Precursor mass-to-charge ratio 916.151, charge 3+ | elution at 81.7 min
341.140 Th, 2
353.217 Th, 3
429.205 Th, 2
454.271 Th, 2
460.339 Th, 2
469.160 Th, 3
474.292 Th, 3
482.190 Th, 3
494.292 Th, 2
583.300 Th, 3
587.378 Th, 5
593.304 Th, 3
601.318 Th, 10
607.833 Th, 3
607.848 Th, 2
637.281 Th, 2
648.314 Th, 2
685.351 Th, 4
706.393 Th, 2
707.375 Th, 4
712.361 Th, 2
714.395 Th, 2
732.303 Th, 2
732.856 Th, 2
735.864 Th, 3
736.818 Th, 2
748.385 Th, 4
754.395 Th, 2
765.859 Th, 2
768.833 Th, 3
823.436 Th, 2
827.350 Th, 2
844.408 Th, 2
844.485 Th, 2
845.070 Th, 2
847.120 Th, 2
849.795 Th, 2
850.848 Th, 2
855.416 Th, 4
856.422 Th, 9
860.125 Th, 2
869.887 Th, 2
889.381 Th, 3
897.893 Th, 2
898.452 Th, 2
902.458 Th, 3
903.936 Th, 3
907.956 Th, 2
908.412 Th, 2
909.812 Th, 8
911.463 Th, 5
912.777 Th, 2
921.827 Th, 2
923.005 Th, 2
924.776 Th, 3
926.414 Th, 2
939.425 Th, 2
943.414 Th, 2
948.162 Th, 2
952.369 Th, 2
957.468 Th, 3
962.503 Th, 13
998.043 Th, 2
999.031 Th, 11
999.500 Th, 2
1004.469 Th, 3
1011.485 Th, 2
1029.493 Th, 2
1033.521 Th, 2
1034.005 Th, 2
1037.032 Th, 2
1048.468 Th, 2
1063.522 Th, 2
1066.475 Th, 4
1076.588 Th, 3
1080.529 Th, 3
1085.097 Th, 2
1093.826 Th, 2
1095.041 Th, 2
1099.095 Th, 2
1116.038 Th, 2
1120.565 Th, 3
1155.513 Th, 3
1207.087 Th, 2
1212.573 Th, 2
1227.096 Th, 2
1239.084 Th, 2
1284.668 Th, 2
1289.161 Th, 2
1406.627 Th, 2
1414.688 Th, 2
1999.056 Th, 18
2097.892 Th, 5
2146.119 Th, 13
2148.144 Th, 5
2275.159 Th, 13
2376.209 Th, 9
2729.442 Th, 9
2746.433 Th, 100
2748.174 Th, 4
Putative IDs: {"LGSITEFPENWDKNTVTNLLDLVK": "fairly high, 90%"}
Calculated mass: 2745.4225 Da
Backbone bonds with an ion: 6 of 23
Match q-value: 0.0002
Observed mass: 2745.431 Da
Labelled peaks: 353.217 [b4-H2O] | 454.271 [b5-H2O] | 474.292 [y4] | 587.378 [y5] | 601.318 [b6] | 748.385 [b7] | 1080.529 [b19++] | 1999.056 [y17] | 2146.119 [y18] | 2275.159 [y19] | 2376.209 [y20] | 2746.433 [precursor]

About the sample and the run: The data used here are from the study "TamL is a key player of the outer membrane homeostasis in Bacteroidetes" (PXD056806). The sample was prepared from Flavobacterium johnsoniae. Sample conditions: medium: CYE medium. The protein sample was treated with trypsin for digestion. Mass spectrometer: timsTOF Pro.